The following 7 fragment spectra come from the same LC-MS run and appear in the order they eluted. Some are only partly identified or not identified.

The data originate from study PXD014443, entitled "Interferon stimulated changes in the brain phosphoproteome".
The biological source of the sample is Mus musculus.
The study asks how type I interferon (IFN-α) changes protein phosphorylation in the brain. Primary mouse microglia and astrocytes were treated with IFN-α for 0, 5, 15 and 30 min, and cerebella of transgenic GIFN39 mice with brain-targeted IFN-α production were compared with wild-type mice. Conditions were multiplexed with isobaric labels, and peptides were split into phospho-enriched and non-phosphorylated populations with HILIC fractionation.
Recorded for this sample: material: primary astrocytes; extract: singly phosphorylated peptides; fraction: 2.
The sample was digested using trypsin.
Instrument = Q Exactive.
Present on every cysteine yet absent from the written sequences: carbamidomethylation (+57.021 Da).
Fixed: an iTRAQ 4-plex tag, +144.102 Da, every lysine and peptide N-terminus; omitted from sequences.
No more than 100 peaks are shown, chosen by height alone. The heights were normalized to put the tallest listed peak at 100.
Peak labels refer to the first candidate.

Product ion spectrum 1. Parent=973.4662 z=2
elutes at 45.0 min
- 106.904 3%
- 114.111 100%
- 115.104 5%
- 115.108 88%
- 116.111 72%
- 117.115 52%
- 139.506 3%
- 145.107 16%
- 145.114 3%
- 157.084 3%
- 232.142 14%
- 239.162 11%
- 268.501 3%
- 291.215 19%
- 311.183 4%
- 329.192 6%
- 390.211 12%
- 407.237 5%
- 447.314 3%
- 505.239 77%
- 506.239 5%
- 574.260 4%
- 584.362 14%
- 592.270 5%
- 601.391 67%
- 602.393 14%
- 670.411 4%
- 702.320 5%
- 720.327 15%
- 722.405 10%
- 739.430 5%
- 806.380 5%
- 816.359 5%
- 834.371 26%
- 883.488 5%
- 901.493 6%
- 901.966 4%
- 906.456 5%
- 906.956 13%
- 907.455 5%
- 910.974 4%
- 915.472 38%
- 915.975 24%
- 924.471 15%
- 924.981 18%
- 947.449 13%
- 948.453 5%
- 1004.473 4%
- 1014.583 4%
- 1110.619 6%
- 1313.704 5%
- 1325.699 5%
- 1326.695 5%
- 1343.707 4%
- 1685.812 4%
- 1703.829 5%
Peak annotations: 291.215 is y1 +K, 447.314 is y2 +R, 601.391 is y4 +PG, 232.142 is b1 +S, 390.211 is b3 +TG, 505.239 is b4 +D, 592.270 is b5 +S, 720.327 is b6 +Q, 834.371 is b7 +N, 947.449 is b8 +L, 1004.473 is b9 +G, 584.362 is y4-NH3, 670.411 is y5-H3PO4, 901.493 is y8-H3PO4, 1014.583 is y9-H3PO4, 1343.707 is y12-H3PO4, 574.260 is b5-H2O, 702.320 is b6-H2O, 816.359 is b7-H2O, 806.380 is a7, 924.471 is parent-H3PO4++, 311.183 is internal PGR, 114.111 is reporter, 115.104 is reporter, 115.108 is reporter, 116.111 is reporter, 117.115 is reporter, 506.239 is b4 13C, 602.393 is y4 13C, 924.981 is parent-H3PO4++ 13C, 948.453 is b8 13C
Call: STGDSQNLGSSS[Phospho]PGRK, probability 95%
Modified residues: phosphorylation on S12 | Explained intensity: 78%

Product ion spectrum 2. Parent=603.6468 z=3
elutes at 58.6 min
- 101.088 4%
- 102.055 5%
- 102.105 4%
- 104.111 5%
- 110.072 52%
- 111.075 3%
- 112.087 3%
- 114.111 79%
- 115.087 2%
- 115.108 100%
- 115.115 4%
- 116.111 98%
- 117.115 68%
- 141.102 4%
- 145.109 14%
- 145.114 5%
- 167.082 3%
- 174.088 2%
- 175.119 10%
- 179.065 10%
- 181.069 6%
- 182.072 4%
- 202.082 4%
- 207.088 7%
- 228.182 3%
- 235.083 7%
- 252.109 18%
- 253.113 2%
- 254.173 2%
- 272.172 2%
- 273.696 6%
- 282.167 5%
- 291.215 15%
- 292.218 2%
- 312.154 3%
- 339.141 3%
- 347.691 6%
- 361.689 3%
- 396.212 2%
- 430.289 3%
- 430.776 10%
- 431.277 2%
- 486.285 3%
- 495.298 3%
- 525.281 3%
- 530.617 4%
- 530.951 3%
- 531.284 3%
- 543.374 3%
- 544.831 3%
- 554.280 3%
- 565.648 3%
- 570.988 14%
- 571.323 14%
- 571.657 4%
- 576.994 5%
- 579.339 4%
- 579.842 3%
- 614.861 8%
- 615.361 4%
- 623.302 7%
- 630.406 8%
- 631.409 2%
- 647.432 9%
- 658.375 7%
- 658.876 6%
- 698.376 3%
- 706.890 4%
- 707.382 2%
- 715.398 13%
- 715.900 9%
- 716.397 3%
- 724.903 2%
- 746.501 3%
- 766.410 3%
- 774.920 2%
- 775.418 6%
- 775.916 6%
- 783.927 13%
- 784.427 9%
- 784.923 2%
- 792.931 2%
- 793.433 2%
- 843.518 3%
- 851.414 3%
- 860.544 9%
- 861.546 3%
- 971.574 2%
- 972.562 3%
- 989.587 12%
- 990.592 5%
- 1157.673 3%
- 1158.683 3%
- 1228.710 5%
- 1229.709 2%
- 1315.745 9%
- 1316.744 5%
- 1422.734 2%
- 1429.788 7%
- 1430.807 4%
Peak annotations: 291.215 is y1 +K, 647.432 is y4 +SLR, 746.501 is y5 +V, 860.544 is y6 +N, 430.776 is y6++, 989.587 is y7 +E, 495.298 is y7++, 544.831 is y8++ +V, 282.167 is b1 +H, 396.212 is b2 +N, 554.280 is b4 +SA, 430.289 is y2-NH3, 543.374 is y3-NH3, 630.406 is y4-NH3, 843.518 is y6-NH3, 971.574 is y7-H2O, 972.562 is y7-NH3, 1157.673 is y9-H3PO4, 579.339 is y9-H3PO4++, 1228.710 is y10-H3PO4, 614.861 is y10-H3PO4++, 1315.745 is y11-H3PO4, 658.375 is y11-H3PO4++, 1429.788 is y12-H3PO4, 715.398 is y12-H3PO4++, 623.302 is b5-H3PO4, 312.154 is b5-H3PO4++, 361.689 is b6-H3PO4++, 851.414 is b7-H3PO4, 254.173 is a1, 570.988 is parent-H3PO4+++, 174.088 is internal NS-CO, 202.082 is internal NS, 102.055 is immonium E, 110.072 is immonium H, 112.087 is immonium R-NH3, 145.109 is tag ion, 114.111 is reporter, 115.108 is reporter, 115.115 is reporter, 116.111 is reporter, 117.115 is reporter, 111.075 is immonium H 13C, 292.218 is y1 13C, 431.277 is y6++ 13C, 571.323 is parent-H3PO4+++ 13C, 571.657 is parent-H3PO4+++ 13C2, 579.842 is y9-H3PO4++ 13C, 615.361 is y10-H3PO4++ 13C, 631.409 is y4-NH3 13C, 658.876 is y11-H3PO4++ 13C, 715.900 is y12-H3PO4++ 13C, 716.397 is y12-H3PO4++ 13C2, 861.546 is y6 13C, 990.592 is y7 13C, 1158.683 is y9-H3PO4 13C, 1229.709 is y10-H3PO4 13C, 1316.744 is y11-H3PO4 13C
Call: HNSAS[Phospho]VENVSLRK, probability 98%
Modified residues: phosphorylation on S5 | Explained intensity: 77%

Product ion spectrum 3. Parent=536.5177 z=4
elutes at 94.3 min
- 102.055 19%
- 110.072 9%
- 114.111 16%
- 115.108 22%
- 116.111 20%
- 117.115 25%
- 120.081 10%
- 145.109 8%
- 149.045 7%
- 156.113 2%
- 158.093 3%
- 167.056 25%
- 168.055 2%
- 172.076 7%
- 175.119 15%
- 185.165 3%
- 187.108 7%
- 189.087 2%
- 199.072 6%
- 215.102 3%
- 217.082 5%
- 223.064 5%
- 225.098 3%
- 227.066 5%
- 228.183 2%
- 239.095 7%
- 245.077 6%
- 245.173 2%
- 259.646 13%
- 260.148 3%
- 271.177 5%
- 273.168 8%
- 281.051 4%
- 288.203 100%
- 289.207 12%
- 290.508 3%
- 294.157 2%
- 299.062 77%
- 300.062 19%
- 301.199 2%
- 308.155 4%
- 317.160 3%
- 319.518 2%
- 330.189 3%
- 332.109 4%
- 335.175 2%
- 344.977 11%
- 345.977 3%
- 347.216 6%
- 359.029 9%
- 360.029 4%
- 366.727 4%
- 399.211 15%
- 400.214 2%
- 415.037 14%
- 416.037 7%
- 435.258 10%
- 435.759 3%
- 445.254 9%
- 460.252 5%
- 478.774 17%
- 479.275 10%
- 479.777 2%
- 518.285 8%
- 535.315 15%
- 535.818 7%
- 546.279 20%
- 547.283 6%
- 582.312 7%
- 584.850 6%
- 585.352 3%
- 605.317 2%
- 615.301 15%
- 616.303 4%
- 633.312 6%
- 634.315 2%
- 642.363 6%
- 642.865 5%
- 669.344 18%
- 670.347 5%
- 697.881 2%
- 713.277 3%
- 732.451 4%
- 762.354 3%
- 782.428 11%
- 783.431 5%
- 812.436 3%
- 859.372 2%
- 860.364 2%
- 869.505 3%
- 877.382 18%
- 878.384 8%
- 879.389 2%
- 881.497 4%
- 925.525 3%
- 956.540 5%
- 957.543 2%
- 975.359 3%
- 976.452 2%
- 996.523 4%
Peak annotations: 175.119 is y1 +R, 288.203 is y2 +L, 460.252 is y4 +GD, 732.451 is y5 +K, 366.727 is y5++, 869.505 is y6 +H, 435.258 is y6++, 290.508 is y6+++, 956.540 is y7 +S, 478.774 is y7++, 319.518 is y7+++, 584.850 is y9++ +VI, 642.363 is y10++ +D, 273.168 is b1 +Q, 330.189 is b2 +G, 975.359 is b7, 158.093 is y1-NH3, 271.177 is y2-NH3, 697.881 is y11-H2O++, 399.211 is b3-H3PO4, 546.279 is b4-H3PO4, 633.312 is b5-H3PO4, 713.277 is b5-H2O, 762.354 is b6-H3PO4, 877.382 is b7-H3PO4, 976.452 is b8-H3PO4, 245.173 is a1, 187.108 is internal DV-CO, 189.087 is internal SE-CO, 199.072 is internal SE-H2O, 215.102 is internal DV, 217.082 is internal SE, 225.098 is internal SH, 227.066 is internal ED-H2O, 245.077 is internal ED, 332.109 is internal SED, 445.254 is internal KGD, 582.312 is internal HKGD, 102.055 is immonium E, 110.072 is immonium H, 120.081 is immonium F, 145.109 is tag ion, 114.111 is reporter, 115.108 is reporter, 116.111 is reporter, 117.115 is reporter, 289.207 is y2 13C, 400.214 is b3-H3PO4 13C, 435.759 is y6++ 13C, 479.275 is y7++ 13C, 479.777 is y7++ 13C2, 547.283 is b4-H3PO4 13C, 585.352 is y9++ 13C, 634.315 is b5-H3PO4 13C, 642.865 is y10++ 13C, 878.384 is b7-H3PO4 13C, 879.389 is b7-H3PO4 13C2, 957.543 is y7 13C
Call: QGS[Phospho]FSEDVISHKGDLR, probability 98%
Modified residues: phosphorylation on S3 | Explained intensity: 60%

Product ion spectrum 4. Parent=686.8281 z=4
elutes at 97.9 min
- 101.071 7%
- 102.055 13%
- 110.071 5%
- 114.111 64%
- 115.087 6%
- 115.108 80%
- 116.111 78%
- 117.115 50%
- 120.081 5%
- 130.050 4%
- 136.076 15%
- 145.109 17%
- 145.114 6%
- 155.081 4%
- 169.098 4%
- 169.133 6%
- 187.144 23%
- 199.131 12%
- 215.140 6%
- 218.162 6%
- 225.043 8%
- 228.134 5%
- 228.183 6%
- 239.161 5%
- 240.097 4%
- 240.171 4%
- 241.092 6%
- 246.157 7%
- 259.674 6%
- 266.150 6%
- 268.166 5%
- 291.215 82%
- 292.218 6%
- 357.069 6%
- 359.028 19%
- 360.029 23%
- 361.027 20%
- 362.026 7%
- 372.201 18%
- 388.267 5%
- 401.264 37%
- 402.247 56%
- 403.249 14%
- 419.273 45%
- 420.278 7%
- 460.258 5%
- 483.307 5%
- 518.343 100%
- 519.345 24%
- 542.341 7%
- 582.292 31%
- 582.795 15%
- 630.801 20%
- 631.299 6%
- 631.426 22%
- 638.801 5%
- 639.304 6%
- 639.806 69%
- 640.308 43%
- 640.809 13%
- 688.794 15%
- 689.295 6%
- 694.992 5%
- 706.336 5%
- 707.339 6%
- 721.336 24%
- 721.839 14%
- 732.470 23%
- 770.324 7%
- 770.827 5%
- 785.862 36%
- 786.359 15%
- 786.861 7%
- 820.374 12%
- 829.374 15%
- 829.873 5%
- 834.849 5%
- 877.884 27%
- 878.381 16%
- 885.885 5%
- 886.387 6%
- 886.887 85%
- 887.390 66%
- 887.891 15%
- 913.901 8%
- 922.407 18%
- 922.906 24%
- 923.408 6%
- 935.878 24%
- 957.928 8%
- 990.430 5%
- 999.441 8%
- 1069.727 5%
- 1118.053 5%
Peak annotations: 291.215 is y1 +K, 419.273 is y2 +Q, 518.343 is y3 +V, 259.674 is y3++, 631.426 is y4 +I, 732.470 is y5 +T, 246.157 is b1 +T, 688.794 is b10++, 770.324 is b11++ +Y, 834.849 is b12++ +E, 935.878 is b14++ +SD, 401.264 is y2-H2O, 402.247 is y2-NH3, 372.201 is b3-H3PO4, 460.258 is b7-H3PO4++, 582.292 is b9-H3PO4++, 639.806 is b10-H3PO4++, 721.336 is b11-H3PO4++, 785.862 is b12-H3PO4++, 829.374 is b13-H3PO4++, 886.887 is b14-H3PO4++, 922.407 is b15-H3PO4++, 957.928 is b16-H3PO4++, 218.162 is a1, 187.144 is internal TI-CO, 215.140 is internal TI, 228.134 is internal VQ, 101.071 is immonium Q, 102.055 is immonium E, 136.076 is immonium Y, 145.109 is tag ion, 114.111 is reporter, 115.108 is reporter, 116.111 is reporter, 117.115 is reporter, 292.218 is y1 13C, 403.249 is y2-NH3 13C, 420.278 is y2 13C, 519.345 is y3 13C, 582.795 is b9-H3PO4++ 13C, 640.308 is b10-H3PO4++ 13C, 640.809 is b10-H3PO4++ 13C2, 689.295 is b10++ 13C, 721.839 is b11-H3PO4++ 13C, 770.827 is b11++ 13C, 786.359 is b12-H3PO4++ 13C, 786.861 is b12-H3PO4++ 13C2, 829.873 is b13-H3PO4++ 13C, 887.390 is b14-H3PO4++ 13C, 887.891 is b14-H3PO4++ 13C2, 922.906 is b15-H3PO4++ 13C, 923.408 is b15-H3PO4++ 13C2
Call: TGS[Phospho]TSSKEDDYESDAATIVQK, probability 70%; T[Phospho]GSTSSKEDDYESDAATIVQK, probability 10%; TGSTS[Phospho]SKEDDYESDAATIVQK, probability 10%; TGST[Phospho]SSKEDDYESDAATIVQK, probability 5%
Too few site-determining ions to place the modification firmly.

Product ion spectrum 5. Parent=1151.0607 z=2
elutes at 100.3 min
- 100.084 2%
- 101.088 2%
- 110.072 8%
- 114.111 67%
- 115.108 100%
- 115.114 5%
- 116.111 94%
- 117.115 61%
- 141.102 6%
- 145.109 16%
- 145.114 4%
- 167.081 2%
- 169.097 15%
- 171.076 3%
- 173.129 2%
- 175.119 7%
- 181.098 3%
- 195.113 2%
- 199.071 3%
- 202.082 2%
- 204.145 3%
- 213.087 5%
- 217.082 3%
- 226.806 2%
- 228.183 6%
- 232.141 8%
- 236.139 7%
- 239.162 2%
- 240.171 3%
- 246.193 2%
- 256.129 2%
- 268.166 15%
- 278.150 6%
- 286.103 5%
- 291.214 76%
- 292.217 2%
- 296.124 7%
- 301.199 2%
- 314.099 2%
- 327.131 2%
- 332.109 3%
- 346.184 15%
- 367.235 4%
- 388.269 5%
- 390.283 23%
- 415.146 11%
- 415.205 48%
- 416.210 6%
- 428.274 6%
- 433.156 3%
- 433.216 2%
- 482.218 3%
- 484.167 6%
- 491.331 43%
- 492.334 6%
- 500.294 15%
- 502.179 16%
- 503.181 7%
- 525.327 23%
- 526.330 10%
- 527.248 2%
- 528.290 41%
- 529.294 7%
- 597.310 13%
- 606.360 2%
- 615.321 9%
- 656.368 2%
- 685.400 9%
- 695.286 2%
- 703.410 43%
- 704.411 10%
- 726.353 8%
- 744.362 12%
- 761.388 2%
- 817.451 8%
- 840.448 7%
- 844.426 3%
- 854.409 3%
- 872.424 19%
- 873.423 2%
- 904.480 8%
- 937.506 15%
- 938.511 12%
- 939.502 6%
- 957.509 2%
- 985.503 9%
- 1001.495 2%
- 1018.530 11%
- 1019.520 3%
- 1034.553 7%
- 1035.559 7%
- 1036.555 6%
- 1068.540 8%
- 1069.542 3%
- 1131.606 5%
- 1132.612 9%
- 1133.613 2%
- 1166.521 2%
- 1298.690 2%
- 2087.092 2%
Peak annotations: 291.214 is y1 +K, 390.283 is y2 +V, 491.331 is y3 +T, 606.360 is y4 +D, 703.410 is y5 +P, 817.451 is y6 +N, 904.480 is y7 +S, 1018.530 is y8 +N, 232.141 is b1 +S, 346.184 is b2 +N, 685.400 is y5-H2O, 1001.495 is y8-NH3, 415.205 is b3-H3PO4, 528.290 is b4-H3PO4, 615.321 is b5-H3PO4, 695.286 is b5-H2O, 744.362 is b6-H3PO4, 872.424 is b7-H3PO4, 985.503 is b8-H3PO4, 1166.521 is b9-H2O, 204.145 is a1, 199.071 is internal SE-H2O, 202.082 is internal NS, 213.087 is internal PD, 217.082 is internal SE, 327.131 is internal NPD, 145.109 is tag ion, 114.111 is reporter, 115.108 is reporter, 115.114 is reporter, 116.111 is reporter, 117.115 is reporter, 292.217 is y1 13C, 416.210 is b3-H3PO4 13C, 492.334 is y3 13C, 529.294 is b4-H3PO4 13C, 704.411 is y5 13C, 873.423 is b7-H3PO4 13C
Call: SNS[Phospho]LSEQLTVNSNPDTVK, probability 80%; SNSLS[Phospho]EQLTVNSNPDTVK, probability 20%
Too few site-determining ions to place the modification firmly.

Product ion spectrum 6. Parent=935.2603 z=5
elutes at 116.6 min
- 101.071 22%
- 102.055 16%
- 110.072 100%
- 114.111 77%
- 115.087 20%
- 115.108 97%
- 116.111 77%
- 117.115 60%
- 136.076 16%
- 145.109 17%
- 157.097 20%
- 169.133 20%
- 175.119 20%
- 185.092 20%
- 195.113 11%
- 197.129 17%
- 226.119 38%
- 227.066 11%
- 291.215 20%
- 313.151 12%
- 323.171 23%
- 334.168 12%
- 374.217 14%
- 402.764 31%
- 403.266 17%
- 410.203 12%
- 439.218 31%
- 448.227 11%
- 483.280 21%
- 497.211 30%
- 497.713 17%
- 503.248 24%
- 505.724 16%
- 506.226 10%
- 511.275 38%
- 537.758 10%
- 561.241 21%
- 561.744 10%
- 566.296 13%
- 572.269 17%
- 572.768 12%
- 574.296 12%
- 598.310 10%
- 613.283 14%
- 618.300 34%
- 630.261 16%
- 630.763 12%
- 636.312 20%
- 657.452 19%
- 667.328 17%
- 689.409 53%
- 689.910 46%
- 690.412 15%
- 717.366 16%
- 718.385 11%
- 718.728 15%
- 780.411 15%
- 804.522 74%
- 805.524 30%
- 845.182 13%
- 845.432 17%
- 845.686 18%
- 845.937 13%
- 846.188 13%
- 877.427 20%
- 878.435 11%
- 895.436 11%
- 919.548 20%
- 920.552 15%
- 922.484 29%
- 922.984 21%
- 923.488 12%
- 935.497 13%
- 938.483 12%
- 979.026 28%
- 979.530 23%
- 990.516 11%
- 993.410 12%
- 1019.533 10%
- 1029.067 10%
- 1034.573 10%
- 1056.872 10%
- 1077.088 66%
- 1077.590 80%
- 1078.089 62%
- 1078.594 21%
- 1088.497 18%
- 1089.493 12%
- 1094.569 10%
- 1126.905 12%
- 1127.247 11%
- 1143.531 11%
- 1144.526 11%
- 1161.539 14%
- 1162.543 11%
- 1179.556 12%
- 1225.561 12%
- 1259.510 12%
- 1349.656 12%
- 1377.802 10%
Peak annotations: 291.215 is y1 +K, 657.452 is y4 +PLR, 804.522 is y5 +F, 402.764 is y5++, 919.548 is y6 +D, 1034.573 is y7 +D, 1377.802 is y9 +AK, 689.409 is y9++, 922.484 is y13++, 979.026 is y14++ +L, 1077.088 is y16++ +PV, 718.385 is y16+++, 374.217 is b2 +TQ, 511.275 is b3 +H, 598.310 is b4 +S, 993.410 is b7 +S[Phospho]LD, 497.211 is b7++, 561.241 is b8++ +Q, 667.328 is b5-H3PO4, 334.168 is b5-H3PO4++, 780.411 is b6-H3PO4, 895.436 is b7-H3PO4, 448.227 is b7-H3PO4++, 483.280 is a3, 157.097 is internal GV, 169.133 is internal PV-CO, 185.092 is internal SP, 195.113 is internal PP, 197.129 is internal PV, 226.119 is internal PQ, 313.151 is internal PQS, 323.171 is internal PPQ, 410.203 is internal SPPQ, 566.296 is internal PPQSGV, 574.296 is internal DAKD, 101.071 is immonium Q, 110.072 is immonium H, 136.076 is immonium Y, 145.109 is tag ion, 114.111 is reporter, 115.108 is reporter, 116.111 is reporter, 117.115 is reporter, 403.266 is y5++ 13C, 497.713 is b7++ 13C, 561.744 is b8++ 13C, 689.910 is y9++ 13C, 690.412 is y9++ 13C2, 805.524 is y5 13C, 920.552 is y6 13C, 922.984 is y13++ 13C, 923.488 is y13++ 13C2, 979.530 is y14++ 13C, 1077.590 is y16++ 13C, 1078.089 is y16++ 13C2, 1078.594 is y16++ 13C3
Call: TQHSS[Phospho]LDQSSPPQSGVSASYNHPVLGMYDAKDDFPLRK, probability 95%
Modified residues: phosphorylation on S5 | Explained intensity: 72%

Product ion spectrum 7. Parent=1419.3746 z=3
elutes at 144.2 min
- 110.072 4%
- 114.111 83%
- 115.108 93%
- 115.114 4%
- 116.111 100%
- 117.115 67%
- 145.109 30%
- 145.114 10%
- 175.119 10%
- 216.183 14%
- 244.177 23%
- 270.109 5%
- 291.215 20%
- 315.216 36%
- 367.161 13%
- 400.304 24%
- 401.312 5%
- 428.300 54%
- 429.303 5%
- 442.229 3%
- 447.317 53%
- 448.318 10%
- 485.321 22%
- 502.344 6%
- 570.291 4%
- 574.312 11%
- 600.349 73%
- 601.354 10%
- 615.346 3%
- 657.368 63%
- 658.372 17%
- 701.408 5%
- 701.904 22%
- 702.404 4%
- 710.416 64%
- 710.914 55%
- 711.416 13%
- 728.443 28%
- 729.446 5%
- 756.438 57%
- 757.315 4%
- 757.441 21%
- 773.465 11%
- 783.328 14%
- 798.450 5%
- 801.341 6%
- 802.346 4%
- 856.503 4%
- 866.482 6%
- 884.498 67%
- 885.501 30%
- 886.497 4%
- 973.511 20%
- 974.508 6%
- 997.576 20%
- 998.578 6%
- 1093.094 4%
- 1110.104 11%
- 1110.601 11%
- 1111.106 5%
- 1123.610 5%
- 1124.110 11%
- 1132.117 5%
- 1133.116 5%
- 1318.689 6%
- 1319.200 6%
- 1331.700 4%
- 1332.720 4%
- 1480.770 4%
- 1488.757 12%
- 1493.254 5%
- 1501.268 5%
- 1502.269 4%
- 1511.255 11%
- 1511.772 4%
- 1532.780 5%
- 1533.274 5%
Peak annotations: 291.215 is y1 +K, 447.317 is y2 +R, 710.416 is y11++, 244.177 is b1 +V, 315.216 is b2 +A, 428.300 is b3 +L, 485.321 is b4 +G, 600.349 is b5 +D, 657.368 is b6 +G, 756.438 is b7 +V, 884.498 is b8 +Q, 997.576 is b9 +L, 429.303 is y2-H2O, 701.408 is y11-H2O++, 701.904 is y11-NH3++, 1132.117 is y20-H3PO4++, 866.482 is b8-H2O, 216.183 is a1, 400.304 is a3, 728.443 is a7, 856.503 is a8, 270.109 is internal PGD, 367.161 is internal PPGD, 145.109 is tag ion, 114.111 is reporter, 115.108 is reporter, 115.114 is reporter, 116.111 is reporter, 117.115 is reporter, 448.318 is y2 13C, 601.354 is b5 13C, 658.372 is b6 13C, 702.404 is y11-NH3++ 13C, 710.914 is y11++ 13C, 711.416 is y11++ 13C2, 729.446 is a7 13C, 757.441 is b7 13C, 885.501 is b8 13C, 886.497 is b8 13C2, 998.578 is b9 13C
Call: VALGDGVQLPPGDYSTT[Phospho]PGGTLFSTT[Phospho]PGGTRIIYDRK, probability 25%; VALGDGVQLPPGDYS[Phospho]TTPGGTLFSTT[Phospho]PGGTRIIYDRK, probability 10%; VALGDGVQLPPGDY[Phospho]STTPGGTLFSTT[Phospho]PGGTRIIYDRK, probability 10%; VALGDGVQLPPGDYSTT[Phospho]PGGTLFS[Phospho]TTPGGTRIIYDRK, probability 5%
Too few site-determining ions to place the modification firmly.